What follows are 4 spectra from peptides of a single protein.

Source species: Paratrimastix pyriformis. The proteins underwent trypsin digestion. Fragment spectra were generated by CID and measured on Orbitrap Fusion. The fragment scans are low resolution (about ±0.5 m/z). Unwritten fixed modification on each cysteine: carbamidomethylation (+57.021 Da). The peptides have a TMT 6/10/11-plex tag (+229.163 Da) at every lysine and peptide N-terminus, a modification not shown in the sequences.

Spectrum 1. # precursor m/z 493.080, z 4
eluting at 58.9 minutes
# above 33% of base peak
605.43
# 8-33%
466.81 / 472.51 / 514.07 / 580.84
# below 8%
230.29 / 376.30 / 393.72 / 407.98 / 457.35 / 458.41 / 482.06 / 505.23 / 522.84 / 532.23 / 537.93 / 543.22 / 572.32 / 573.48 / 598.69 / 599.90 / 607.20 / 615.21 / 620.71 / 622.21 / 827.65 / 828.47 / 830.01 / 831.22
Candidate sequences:
* LNKEPKPVK, 0.99
Fragment annotation: 376.30 = y(1), 458.41 = y(2)-NH3, 466.81 = b(6)³⁺, 472.51 = b(4)²⁺, 514.07 = y(5)²⁺, 532.23 = b(8)³⁺, 543.22 = y(8)³⁺, 572.32 = y(3), 573.48 = y(3) isotope

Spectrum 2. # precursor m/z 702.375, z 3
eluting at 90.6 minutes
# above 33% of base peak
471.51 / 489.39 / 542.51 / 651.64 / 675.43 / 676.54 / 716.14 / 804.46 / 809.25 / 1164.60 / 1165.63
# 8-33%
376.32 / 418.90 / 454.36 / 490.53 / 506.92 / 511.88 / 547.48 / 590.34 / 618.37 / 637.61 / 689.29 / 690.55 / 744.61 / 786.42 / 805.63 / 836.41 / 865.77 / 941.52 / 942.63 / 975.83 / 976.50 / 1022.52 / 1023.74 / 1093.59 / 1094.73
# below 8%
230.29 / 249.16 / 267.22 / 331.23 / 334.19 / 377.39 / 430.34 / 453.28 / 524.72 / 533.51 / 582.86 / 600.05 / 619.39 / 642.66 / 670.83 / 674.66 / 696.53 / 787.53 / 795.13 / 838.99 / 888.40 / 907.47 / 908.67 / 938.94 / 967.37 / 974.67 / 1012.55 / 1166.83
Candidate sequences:
* TVCVFADAAHEGEIK, 0.99
Fragment annotation: 331.23 = b(1), 376.32 = y(1), 377.39 = y(1) isotope, 418.90 = b(5)²⁺, 430.34 = b(2), 454.36 = b(6)²⁺, 471.51 = y(6)²⁺, 489.39 = y(2), 490.53 = y(2) isotope, 506.92 = y(7)²⁺, 511.88 = b(7)²⁺, 542.51 = y(8)²⁺, 547.48 = b(8)²⁺, 582.86 = b(9)²⁺, 590.34 = b(3), 600.05 = y(9)²⁺, 618.37 = y(3), 619.39 = y(3) isotope, 651.64 = b(10)²⁺, 675.43 = y(4), 676.54 = y(4) isotope, 689.29 = b(4), 716.14 = b(11)²⁺, 744.61 = b(12)²⁺, 786.42 = y(5)-H2O, 804.46 = y(5), 805.63 = y(5) isotope, 809.25 = b(13)²⁺, 836.41 = b(5), 865.77 = b(14)²⁺, 907.47 = b(6), 941.52 = y(6), 942.63 = y(6) isotope, 1012.55 = y(7), 1022.52 = b(7), 1093.59 = b(8), 1164.60 = b(9)

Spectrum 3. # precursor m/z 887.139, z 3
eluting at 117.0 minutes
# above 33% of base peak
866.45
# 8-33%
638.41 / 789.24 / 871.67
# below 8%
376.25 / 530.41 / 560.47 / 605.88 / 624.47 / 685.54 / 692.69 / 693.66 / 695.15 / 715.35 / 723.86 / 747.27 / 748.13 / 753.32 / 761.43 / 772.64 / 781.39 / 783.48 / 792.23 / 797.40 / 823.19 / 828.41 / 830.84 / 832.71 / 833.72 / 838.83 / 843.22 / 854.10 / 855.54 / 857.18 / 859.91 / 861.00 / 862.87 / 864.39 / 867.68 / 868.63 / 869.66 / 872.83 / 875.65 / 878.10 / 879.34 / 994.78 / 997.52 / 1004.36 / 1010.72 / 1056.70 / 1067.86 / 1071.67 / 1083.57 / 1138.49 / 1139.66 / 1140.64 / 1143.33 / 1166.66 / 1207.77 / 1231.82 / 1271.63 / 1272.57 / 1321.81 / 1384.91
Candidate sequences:
* VLCLGVPVAHLGMSNEEM[+15.9949]TK, 0.99
Fragment annotation: 624.47 = y(3), 638.41 = b(10)²⁺, 695.15 = b(11)²⁺, 761.43 = y(11)²⁺, 772.64 = b(5), 789.24 = b(13)²⁺, 871.67 = b(6), 872.83 = b(6) isotope, 1067.86 = b(8), 1083.57 = y(7), 1271.63 = y(9)

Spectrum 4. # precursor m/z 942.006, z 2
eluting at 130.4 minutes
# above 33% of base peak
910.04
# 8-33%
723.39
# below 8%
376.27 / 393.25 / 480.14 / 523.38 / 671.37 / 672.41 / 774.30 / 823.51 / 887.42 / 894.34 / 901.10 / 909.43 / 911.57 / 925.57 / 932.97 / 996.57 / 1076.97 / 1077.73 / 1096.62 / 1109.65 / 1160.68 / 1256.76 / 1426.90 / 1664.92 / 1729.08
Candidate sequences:
* YSM[+15.9949]FLASDSLFK, 0.99
Fragment annotation: 376.27 = y(1), 393.25 = b(1), 523.38 = y(2), 723.39 = y(4), 887.42 = b(5), 925.57 = y(6), 932.97 = prec-H2O²⁺, 996.57 = y(7), 1160.68 = b(8)

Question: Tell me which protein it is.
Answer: 60S ribosomal protein L10a (PAPYR_5675, A0ABQ8UKK6).

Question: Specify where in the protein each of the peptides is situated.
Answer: TVCVFADAAHEGEIK (63-77), LNKEPKPVK (97-105), YSMFLASDSLFK (111-122), VLCLGVPVAHLGMSNEEMTK (166-185).

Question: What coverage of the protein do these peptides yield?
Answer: The sequence coverage is 56 of 221 residues, equal to 25%.